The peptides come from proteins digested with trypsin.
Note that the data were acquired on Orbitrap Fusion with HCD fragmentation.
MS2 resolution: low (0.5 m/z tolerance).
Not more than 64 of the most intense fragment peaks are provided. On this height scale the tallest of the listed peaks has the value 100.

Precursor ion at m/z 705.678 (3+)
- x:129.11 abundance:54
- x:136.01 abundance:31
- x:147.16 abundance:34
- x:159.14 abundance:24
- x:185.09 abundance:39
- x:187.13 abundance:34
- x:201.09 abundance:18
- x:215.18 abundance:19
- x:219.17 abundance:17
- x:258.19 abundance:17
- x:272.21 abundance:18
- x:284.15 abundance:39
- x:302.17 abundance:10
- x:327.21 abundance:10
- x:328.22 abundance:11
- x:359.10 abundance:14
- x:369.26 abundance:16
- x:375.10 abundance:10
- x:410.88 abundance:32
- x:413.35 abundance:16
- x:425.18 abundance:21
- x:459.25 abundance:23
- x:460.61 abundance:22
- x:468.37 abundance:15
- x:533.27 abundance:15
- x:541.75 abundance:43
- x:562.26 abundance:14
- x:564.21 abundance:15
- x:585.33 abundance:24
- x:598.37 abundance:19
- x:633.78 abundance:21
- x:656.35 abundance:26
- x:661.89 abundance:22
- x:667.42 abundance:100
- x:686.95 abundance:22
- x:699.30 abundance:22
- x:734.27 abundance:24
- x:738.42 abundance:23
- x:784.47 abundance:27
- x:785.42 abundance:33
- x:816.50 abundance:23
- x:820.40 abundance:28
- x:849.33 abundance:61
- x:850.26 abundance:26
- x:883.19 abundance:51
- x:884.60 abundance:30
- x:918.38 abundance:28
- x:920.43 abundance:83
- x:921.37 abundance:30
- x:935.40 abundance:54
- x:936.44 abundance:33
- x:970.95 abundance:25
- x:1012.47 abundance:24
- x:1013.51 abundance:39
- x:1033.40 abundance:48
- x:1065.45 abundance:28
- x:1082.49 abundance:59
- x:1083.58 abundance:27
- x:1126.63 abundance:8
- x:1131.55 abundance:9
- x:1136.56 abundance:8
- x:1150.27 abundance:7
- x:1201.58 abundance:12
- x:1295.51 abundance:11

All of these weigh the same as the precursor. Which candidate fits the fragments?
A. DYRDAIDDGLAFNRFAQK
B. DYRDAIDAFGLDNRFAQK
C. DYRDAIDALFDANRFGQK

The answer is C. Ion types: b and y; matched: 6 for A, 10 for B and 17 for C.

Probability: 0.99
Annotated peaks: 129.11 y1-H2O | 136.01 immonium Y | 147.16 y1 | 258.19 y2-NH3 | 375.10 y6^2 | 410.88 y7^2 | 425.18 b7^2 | 460.61 b8^2 | 468.37 y8^2 | 541.75 y9^2 | 598.37 y10^2 | 633.78 y11^2 | 667.42 y17^3 | 734.27 b6 | 820.40 y7 | 849.33 b7 | 850.26 b7 13C | 918.38 y8-NH3 | 920.43 b8 | 921.37 b8 13C | 935.40 y8 | 936.44 y8 13C | 1033.40 b9 | 1065.45 y9-NH3 | 1082.49 y9 | 1083.58 y9 13C | 1295.51 b11